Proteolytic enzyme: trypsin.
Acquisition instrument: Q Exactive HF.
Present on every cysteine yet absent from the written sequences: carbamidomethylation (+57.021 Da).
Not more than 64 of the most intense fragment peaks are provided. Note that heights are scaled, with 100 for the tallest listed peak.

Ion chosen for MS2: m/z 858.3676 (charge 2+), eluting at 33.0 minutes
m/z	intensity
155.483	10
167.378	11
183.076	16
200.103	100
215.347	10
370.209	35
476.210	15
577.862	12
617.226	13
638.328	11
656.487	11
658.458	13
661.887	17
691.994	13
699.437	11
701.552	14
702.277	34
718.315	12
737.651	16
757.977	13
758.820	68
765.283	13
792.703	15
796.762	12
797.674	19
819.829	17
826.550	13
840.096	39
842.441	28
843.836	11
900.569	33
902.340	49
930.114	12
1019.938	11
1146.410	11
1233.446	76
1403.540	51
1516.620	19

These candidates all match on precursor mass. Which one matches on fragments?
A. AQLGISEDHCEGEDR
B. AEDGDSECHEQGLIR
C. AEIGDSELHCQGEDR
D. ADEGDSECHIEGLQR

Choice A (AQLGISEDHCEGEDR).

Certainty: 0.99
Labelled peaks:
183.08: b2-NH3
200.10: b2
370.21: b4
476.21: y4
617.23: y10 2+
702.28: y12 2+
758.82: y13 2+
765.28: y6
902.34: y7
1146.41: y9
1233.45: y10
1403.54: y12
1516.62: y13